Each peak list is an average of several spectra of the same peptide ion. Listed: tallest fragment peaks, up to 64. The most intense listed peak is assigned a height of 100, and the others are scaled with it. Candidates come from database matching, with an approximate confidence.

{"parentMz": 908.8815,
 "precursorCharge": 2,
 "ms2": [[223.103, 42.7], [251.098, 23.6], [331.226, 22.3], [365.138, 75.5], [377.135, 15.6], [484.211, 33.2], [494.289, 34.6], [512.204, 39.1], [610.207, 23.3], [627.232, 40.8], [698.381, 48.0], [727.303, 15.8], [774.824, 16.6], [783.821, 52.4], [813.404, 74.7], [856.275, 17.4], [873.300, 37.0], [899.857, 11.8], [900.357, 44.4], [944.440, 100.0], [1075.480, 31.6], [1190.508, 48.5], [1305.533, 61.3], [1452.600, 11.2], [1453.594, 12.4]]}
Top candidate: SYNFDN[Deamidated]MMDGFYIAK (confident, 99%)
Modified residues: deamidation on N6; Chemical formula: C82H113N17O26S2; Bonds covered: 10 of 14; Protein match: Ribulose bisphosphate carboxylase/oxygenase activase, chloroplastic (RCA1, Q9ZT00); Position in protein: 117-131
Interpreted peaks: 223.103 = a(2), 251.098 = b(2), 331.226 = y(3), 365.138 = b(3), 377.135 = int. NFD, 484.211 = a(4), 494.289 = y(4), 512.204 = b(4), 610.207 = b(5)-17, 627.232 = b(5), 698.381 = y(6), 774.824 = y(13)-18^2, 783.821 = y(13)^2, 813.404 = y(7), 856.275 = b(7)-17, 873.300 = b(7), 899.857 = precursor-18^2, 900.357 = precursor-17^2, 944.440 = y(8), 1075.480 = y(9), 1190.508 = y(10), 1305.533 = y(11), 1452.600 = y(12), 1453.594 = y(12) isotope

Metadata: The sample material stems from Zea mays. The data were collected using CID fragmentation.